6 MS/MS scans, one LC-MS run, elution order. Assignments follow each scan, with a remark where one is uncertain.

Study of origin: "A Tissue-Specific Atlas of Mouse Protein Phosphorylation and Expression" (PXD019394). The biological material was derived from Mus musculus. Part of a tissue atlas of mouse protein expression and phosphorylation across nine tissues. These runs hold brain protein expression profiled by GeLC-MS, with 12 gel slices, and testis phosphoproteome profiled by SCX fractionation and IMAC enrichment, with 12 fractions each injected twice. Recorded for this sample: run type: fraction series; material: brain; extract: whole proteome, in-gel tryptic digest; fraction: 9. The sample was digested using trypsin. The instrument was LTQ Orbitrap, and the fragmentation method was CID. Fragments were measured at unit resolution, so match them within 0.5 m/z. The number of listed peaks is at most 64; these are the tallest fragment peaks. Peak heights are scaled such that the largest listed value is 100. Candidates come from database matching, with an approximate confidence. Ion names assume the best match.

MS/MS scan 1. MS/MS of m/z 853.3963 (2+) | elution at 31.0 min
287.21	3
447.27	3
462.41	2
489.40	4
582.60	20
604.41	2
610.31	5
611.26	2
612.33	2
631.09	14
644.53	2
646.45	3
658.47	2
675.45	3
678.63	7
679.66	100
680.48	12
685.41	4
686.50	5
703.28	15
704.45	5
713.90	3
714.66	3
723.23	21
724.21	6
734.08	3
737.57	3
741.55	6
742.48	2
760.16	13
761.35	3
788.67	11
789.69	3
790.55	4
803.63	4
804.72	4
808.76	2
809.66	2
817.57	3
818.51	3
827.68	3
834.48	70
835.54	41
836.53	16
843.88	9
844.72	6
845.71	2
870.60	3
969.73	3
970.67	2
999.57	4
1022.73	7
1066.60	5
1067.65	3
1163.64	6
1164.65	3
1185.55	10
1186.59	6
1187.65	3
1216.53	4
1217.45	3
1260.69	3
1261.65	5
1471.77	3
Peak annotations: y6 646.45 | y10 1066.60 | y11 1163.64 | y11²⁺ 582.60 | y12 1260.69 | y12²⁺ 631.09 | y13²⁺ 679.66 | y14²⁺ 723.23 | b7 737.57 | b8 834.48 | a6 612.33 | b8 iso1 835.54 | y10 iso1 1067.65 | y11 iso1 1164.65
Assignment: SC(pam)SPPPPPPEPTSEGR
Confidence in the match: 0.90
Other contenders: none
Modified residues: propionamide on C2; Formula: C72H112N20O26S; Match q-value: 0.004; Order not shown by the fragments: S1-C2, P9-E10, P11-R16

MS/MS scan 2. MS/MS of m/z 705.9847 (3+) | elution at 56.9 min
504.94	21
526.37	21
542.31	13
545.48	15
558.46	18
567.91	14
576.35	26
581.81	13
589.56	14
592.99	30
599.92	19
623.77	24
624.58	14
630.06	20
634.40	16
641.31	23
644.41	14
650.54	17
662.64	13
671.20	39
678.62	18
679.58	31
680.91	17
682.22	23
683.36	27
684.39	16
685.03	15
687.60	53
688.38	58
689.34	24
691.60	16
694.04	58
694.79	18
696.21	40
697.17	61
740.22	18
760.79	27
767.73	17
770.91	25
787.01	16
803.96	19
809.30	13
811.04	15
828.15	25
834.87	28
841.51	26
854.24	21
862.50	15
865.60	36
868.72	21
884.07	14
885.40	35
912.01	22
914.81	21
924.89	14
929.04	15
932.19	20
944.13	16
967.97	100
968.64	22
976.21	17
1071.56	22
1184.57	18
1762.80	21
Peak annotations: y6 688.38 | y9²⁺ 526.37 | y13²⁺ 697.17 | y19²⁺ 912.01 | b13²⁺ 576.35 | b16²⁺ 770.91 | b19²⁺ 932.19 | b14-H2O²⁺ 623.77 | y6 iso1 689.34
Assignment: YEGSGDGGAAAQSLYIANHAY at M+1
Confidence in the match: 0.65
Other contenders: YEGSGDGGAAAQSLYIAN(deam)HAY - 0.20
Either deamidation, or the instrument picked a heavier isotope.

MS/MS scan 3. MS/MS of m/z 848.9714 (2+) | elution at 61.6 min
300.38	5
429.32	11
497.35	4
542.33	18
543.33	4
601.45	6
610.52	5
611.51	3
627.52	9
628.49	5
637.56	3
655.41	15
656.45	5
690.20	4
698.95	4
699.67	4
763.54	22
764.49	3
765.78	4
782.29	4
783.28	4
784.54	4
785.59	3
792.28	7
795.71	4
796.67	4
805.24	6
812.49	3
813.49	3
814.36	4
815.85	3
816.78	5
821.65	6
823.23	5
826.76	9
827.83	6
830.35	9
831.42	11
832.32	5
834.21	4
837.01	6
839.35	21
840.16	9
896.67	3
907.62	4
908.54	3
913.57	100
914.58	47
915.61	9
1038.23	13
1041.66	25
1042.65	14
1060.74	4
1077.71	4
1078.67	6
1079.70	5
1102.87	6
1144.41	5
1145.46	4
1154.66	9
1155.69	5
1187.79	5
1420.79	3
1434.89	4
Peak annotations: y5 601.45 | y8 913.57 | y9 1041.66 | y10 1154.66 | y12²⁺ 698.95 | b2 300.38 | b3 429.32 | b4 542.33 | b5 655.41 | b12 1434.89 | b5-H2O 637.56 | b9-H2O 1077.71 | b9-NH3 1078.67 | a5 627.52 | parent-H2O²⁺ 839.35 | b4 iso1 543.33 | b5 iso1 656.45 | y8 iso1 914.58 | y9 iso1 1042.65 | b9-NH3 iso1 1079.70 | y10 iso1 1155.69
Assignment: LWELLKPNTPLESR at M+1
Confidence in the match: 0.98
Other contenders: none
Modified residues: none; Formula: C78H126N20O22; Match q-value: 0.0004; Order not shown by the fragments: L1-W2, P7-T9, P10-E12, S13-R14

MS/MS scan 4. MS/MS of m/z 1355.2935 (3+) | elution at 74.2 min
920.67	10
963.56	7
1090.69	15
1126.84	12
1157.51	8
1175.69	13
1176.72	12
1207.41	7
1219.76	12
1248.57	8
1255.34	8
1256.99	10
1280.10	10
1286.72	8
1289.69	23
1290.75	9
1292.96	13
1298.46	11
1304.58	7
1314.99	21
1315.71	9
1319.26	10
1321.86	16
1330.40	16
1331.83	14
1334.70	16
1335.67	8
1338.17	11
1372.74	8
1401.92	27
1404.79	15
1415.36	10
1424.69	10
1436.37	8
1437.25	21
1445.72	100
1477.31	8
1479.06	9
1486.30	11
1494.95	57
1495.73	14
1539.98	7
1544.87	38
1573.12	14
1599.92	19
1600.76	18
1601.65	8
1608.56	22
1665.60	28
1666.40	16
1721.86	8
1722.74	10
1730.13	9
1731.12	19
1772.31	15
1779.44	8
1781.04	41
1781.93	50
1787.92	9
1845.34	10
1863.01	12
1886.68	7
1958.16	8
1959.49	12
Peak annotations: y8 920.67 | y10 1090.69 | y13 1289.69 | y14 1404.79 | y22²⁺ 1126.84 | y25²⁺ 1314.99 | y26²⁺ 1401.92 | y28²⁺ 1494.95 | y33²⁺ 1781.04 | b11 1175.69 | b30²⁺ 1573.12 | b34²⁺ 1779.44 | b37²⁺ 1959.49 | b11-H2O 1157.51 | b24-H2O²⁺ 1321.86 | b23²⁺ or y24²⁺ 1256.99 | y30²⁺ or b31²⁺ 1608.56 | b11 iso1 1176.72 | y13 iso1 1290.75
Assignment: GILGYTEDQVVSC(pam)DFNSNSHSSTFDAGAGIALNDNFVK
Confidence in the match: 0.35
Other contenders: none

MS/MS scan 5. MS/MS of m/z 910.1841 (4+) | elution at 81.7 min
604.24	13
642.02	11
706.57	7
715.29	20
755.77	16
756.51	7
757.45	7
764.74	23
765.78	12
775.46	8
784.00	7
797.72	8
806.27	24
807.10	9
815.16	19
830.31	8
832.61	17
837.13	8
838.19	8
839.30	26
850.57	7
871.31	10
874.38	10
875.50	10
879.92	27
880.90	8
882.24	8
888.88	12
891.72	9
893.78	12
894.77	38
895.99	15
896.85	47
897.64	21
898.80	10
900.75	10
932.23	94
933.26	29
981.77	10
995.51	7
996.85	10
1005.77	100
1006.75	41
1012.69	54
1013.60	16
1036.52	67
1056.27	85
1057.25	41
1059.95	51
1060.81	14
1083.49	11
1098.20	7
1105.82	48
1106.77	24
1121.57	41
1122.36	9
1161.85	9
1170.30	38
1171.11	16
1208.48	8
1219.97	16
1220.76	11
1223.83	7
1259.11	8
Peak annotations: y17²⁺ 932.23 | y18²⁺ 1005.77 | y19²⁺ 1056.27 | y20²⁺ 1105.82 | y21²⁺ 1170.30 | y22²⁺ 1219.97 | y23³⁺ 837.13 | y30³⁺ 1059.95 | y31³⁺ 1083.49 | y32³⁺ 1121.57 | b6 604.24 | b8 775.46 | b16²⁺ 815.16 | b19²⁺ 981.77 | y7-NH3 or b14²⁺ 715.29
Assignment: FENAAAGNKPEAVEVTFADFDGVLYHISNPN(deam)GDK
Confidence in the match: 0.75
Other contenders: FENAAAGNKPEAVEVTFADFDGVLYHISN(deam)PNGDK - 0.15
The peaks do not settle the modification site.

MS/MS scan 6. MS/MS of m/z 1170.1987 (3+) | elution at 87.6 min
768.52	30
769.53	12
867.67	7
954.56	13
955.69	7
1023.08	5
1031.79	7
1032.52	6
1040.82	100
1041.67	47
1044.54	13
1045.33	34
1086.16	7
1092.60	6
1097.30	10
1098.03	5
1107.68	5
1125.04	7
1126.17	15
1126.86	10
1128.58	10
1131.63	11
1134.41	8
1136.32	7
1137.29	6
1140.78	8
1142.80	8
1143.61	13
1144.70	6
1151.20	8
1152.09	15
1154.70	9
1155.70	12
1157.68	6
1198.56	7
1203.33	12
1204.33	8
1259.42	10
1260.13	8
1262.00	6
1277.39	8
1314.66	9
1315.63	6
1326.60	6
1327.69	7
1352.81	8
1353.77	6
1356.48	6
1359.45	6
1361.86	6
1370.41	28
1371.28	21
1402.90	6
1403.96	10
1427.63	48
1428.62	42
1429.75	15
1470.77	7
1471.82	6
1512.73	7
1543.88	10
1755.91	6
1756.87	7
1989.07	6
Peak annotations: y6 768.52 | y7 954.56 | y9 1198.56 | y10 1326.60 | y11 1512.73 | y13 1755.91 | y16²⁺ 1040.82 | y17²⁺ 1097.30 | y21²⁺ 1359.45 | b11 1314.66 | b12 1427.63 | b21²⁺ 1277.39 | b22²⁺ 1370.41 | b9-H2O 1092.60 | b15-H2O²⁺ 867.67 | y6 iso1 769.53 | y7 iso1 955.69 | b11 iso1 1315.63 | y10 iso1 1327.69 | b12 iso1 1428.62 | y13 iso1 1756.87
Assignment: FGFHTVTC(cam)C(cam)GFIPQVNEWQEDWPTFFTR at M+2
Confidence in the match: 0.45
Other contenders: FGFHTVTC(cam)C(cam)GFIPQVN(deam)EWQEDWPTFFTR at M+1 - 0.35; FGFHTVTC(cam)C(cam)GFIPQ(deam)VNEWQEDWPTFFTR at M+1 - 0.05
Either deamidation, or the instrument picked a heavier isotope.